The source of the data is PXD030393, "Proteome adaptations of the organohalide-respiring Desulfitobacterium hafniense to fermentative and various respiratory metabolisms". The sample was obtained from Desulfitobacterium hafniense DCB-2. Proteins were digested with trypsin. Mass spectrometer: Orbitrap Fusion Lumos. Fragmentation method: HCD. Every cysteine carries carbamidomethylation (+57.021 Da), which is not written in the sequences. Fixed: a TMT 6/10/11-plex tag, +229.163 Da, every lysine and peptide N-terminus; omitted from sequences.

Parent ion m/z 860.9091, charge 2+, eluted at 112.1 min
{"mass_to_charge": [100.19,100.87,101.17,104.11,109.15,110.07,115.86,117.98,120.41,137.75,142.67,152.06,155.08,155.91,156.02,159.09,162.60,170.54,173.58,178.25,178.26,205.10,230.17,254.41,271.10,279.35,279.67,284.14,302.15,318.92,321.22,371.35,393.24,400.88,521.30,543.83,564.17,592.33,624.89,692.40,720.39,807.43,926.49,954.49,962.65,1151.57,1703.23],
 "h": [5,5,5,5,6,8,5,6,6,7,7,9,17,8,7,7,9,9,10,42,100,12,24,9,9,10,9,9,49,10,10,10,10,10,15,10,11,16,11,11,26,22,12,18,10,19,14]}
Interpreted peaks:
205.10,y1
302.15,y2
393.24,b1
521.30,b2
592.33,b3
720.39,b4
807.43,b5
954.49,b6
1151.57,b8-64
692.40,a4
159.09,imm. W
230.17,whole tag
Leading candidate: YQAQSFM(+15.99)NFGPW - 99%
Elemental formula: C78[13C]4H110N17[15N]O21S | Calculated mass: 1719.7918 Da | Error: +6.9 ppm | Share of listed intensity explained: 35% | Backbone bonds with an ion: 8 of 11 | Source protein: Transcriptional regulator, MarR family (Dhaf_0324, B8G0X2) | Organism: Desulfitobacterium hafniense | Neutral mass: 1719.804 Da | Cleavage: one end was not made by the enzyme | Residues the ladder does not order: M7-G10